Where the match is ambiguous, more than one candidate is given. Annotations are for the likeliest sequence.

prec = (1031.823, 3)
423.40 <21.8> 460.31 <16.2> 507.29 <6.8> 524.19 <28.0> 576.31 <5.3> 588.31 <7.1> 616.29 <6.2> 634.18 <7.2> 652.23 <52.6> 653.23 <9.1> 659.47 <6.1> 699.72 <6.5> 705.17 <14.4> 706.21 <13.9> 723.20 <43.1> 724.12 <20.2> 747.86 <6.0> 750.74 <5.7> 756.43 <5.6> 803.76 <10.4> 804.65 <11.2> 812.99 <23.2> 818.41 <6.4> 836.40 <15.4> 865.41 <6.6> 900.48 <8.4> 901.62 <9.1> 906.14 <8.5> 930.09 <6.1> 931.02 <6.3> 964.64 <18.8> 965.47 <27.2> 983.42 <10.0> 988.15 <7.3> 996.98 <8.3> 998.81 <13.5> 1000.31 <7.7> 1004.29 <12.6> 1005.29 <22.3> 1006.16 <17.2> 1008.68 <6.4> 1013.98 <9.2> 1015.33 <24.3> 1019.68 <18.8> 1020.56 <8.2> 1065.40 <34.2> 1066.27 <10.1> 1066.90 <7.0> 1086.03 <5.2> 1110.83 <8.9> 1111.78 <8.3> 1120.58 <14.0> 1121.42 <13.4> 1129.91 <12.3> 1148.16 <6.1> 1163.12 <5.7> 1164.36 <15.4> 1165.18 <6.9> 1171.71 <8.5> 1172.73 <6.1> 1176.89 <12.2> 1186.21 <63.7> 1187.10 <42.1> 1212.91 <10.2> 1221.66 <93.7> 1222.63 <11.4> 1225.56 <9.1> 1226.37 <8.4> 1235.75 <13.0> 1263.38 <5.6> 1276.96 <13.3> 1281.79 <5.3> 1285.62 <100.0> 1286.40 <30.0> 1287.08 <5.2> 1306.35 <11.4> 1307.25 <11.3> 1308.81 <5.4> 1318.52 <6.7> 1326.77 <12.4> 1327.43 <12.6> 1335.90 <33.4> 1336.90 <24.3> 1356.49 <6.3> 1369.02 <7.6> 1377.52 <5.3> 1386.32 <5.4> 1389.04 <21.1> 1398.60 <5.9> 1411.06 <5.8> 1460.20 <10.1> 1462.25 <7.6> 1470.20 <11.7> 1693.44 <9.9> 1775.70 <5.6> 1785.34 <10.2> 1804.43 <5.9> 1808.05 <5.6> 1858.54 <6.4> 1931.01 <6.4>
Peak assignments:
y4: 524.19
y5: 652.23
y6: 723.20
y7: 836.40
y9: 1065.40
y10: 1164.36
y11: 1235.75
y12: 1398.60
y12++: 699.72
y14++: 812.99
b11: 1225.56
b16++: 930.09
b17++: 965.47
b18++: 1015.33
b21++: 1186.21
b22++: 1221.66
b23++: 1285.62
b24++: 1335.90
b26++: 1460.20
y4-NH3: 507.29
y5-H2O: 634.18
y7-H2O: 818.41
b20-H2O++: 1120.58
y5 iso1: 653.23
y6 iso1: 724.12
y9 iso1: 1066.27
y10 iso1: 1165.18
b11 iso1: 1226.37
Proposed peptide: IMDPYKASYGVEDPEYAVTQLAQTTM(ox)R (confidence 0.99)
Modifications: oxidation on M26
Chemical formula: C135H209N33O46S2
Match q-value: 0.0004
Source protein: Stomatin-like protein 2, mitochondrial (STOML2, Q9UJZ1)
Residues: 109-135
Precursor neutral mass: 3092.447 Da
Order taken from the database: I1-V11, E12-D13, P14-E15, T19-Q20, T25-M26

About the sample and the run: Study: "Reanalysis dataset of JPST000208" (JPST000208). Organism(s): Homo sapiens. Sample details: material: cultured cells; health: colorectal cancer; mixed cell lines: SW480 (non-metastatic) and SW620 (metastatic). The digesting enzyme was trypsin. The peptides were measured on LTQ Orbitrap Velos. Fragments were measured at unit resolution, so match them within 0.5 m/z.